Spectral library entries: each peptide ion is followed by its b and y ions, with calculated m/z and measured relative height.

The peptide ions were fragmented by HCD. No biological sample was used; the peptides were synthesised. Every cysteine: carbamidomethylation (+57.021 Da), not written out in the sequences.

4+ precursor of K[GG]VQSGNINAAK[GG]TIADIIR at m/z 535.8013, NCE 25
[
> 175.119	8 <y1>
> 288.203	21 <y2>
> 294.179	9 <y5++>
> 342.214	11 <b2>
> 364.688	6 <b6++>
> 401.287	19 <y3>
> 421.230	15 <b7++>
> 470.272	8 <b3>
> 478.251	7 <b8++>
> 513.770	11 <b9++>
> 516.314	51 <y4>
> 557.304	5 <b4>
> 557.833	29 <y9++>
> 587.351	100 <y5>
> 593.351	28 <y10++>
> 614.326	11 <b5>
> 650.373	49 <y11++>
> 670.357	6 <b11++>
> 700.435	21 <y6>
> 706.915	8 <y12++>
> 720.881	16 <b12++>
> 728.369	64 <b6>
> 763.936	4 <y13++>
> 777.423	3 <b13++>
> 801.483	26 <y7>
> 835.963	3 <y15++>
> 841.453	14 <b7>
> 870.455	4 <b15++>
> 1043.621	4 <y8>
> 1097.570	5 <b10>
]

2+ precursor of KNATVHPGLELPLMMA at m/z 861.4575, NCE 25
[
> 221.095	11 <y2>
> 352.136	9 <y3>
> 514.298	7 <b5>
> 524.283	2 <b10++>
> 562.273	32 <y5>
> 580.825	13 <b11++>
> 629.351	12 <b12++>
> 651.357	33 <b6>
> 675.357	6 <y6>
> 685.893	51 <b13++>
> 748.410	2 <b7>
> 751.413	100 <b14++>
> 816.934	67 <b15++>
> 918.516	3 <b9>
> 1047.558	6 <b10>
> 1071.558	17 <y10>
> 1160.642	29 <b11>
> 1208.617	4 <y11>
> 1370.779	5 <b13>
> 1501.820	2 <b14>
]

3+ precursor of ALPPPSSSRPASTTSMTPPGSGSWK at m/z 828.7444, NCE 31
[
> 147.113	6 <y1>
> 185.128	8 <b2>
> 333.192	6 <y2>
> 359.680	2 <y7++>
> 408.206	26 <y8++>
> 420.224	4 <y3>
> 458.730	2 <y9++>
> 477.246	5 <y4>
> 564.278	2 <y5>
> 621.299	6 <y6>
> 718.352	17 <y7>
> 815.405	79 <y8>
> 916.452	13 <y9>
> 961.457	2 <y19++>
> 1004.973	11 <y20++>
> 1047.493	4 <y10>
> 1053.500	100 <y21++>
> 1102.026	55 <y22++>
> 1134.525	4 <y11>
> 1150.552	18 <y23++>
]

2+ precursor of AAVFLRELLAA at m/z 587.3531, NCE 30
[
> 143.081	24 <b2>
> 161.092	65 <y2>
> 242.150	24 <b3>
> 274.176	11 <y3>
> 394.227	13 <b7++>
> 450.769	13 <b8++>
> 542.829	5 <b10++>
> 658.404	6 <b6>
> 672.404	16 <y6>
> 785.488	23 <y7>
> 787.446	36 <b7>
> 900.530	89 <b8>
> 932.556	55 <y8>
> 1013.614	100 <b9>
> 1031.625	16 <y9>
> 1084.651	16 <b10>
]

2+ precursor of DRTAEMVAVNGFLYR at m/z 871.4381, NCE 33
[
> 175.119	50 <y1>
> 272.135	12 <b2>
> 373.183	6 <b3>
> 572.774	6 <b11++>
> 573.263	12 <b5>
> 769.399	12 <y6>
> 813.925	100 <y14++>
> 868.468	12 <y7>
> 874.409	6 <b8>
> 939.505	25 <y8>
> 973.477	6 <b9>
> 1038.573	12 <y9>
> 1144.542	6 <b11>
> 1169.614	19 <y10>
> 1291.610	12 <b12>
> 1404.694	6 <b13>
> 1470.741	19 <y13>
]

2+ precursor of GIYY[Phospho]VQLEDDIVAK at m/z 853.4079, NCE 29
[
> 147.113	21 <y1>
> 171.113	8 <b2>
> 218.150	29 <y2>
> 317.218	12 <y3>
> 334.176	53 <b3>
> 430.302	8 <y4>
> 577.206	56 <b4>
> 660.356	20 <y6>
> 676.274	11 <b5>
> 768.355	42 <y12++>
> 789.399	69 <y7>
> 804.333	11 <b6>
> 902.483	64 <y8>
> 1030.542	100 <y9>
> 1129.610	82 <y10>
> 1372.640	35 <y11>
> 1535.703	24 <y12>
]